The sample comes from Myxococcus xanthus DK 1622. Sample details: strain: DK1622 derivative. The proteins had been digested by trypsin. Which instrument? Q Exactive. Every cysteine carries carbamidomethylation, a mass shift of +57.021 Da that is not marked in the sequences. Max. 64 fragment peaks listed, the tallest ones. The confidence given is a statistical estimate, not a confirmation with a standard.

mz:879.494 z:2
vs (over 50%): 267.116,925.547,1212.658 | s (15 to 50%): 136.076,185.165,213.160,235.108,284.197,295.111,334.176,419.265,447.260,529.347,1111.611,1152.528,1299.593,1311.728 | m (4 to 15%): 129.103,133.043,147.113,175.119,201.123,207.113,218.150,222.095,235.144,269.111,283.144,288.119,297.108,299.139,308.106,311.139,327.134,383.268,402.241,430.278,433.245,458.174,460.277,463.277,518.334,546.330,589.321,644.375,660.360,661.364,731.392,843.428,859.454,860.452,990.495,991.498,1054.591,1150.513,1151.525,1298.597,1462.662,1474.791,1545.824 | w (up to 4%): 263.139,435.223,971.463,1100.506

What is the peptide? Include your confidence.
* LVAYVTGEPALDVAALR (99%)

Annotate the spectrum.
136.08 immonium Y, 175.12 y1, 185.17 a2, 201.12 internal-VT, 207.11 internal-AY-CO, 213.16 b2, 235.11 internal-AY, 235.14 internal-YV-CO, 263.14 internal-YV, 284.20 b3, 288.12 internal-TGE, 334.18 internal-VAY, 419.27 a4, 430.28 y4, 433.25 internal-VAYV, 435.22 internal-AYVT, 447.26 b4, 463.28 y9²⁺, 518.33 a5, 529.35 y5, 546.33 b5, 644.38 y6, 925.55 y9, 1054.59 y10, 1111.61 y11, 1212.66 y12, 1311.73 y13, 1474.79 y14, 1545.82 y15

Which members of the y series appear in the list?
y1, y4, y5, y6, y9, y10, y11, y12, y13, y14 and y15.

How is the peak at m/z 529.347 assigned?
The peak at m/z 529.347 is y5: the last 5 residues (VAALR), charge 1+.

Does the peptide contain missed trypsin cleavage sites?
Count: 0.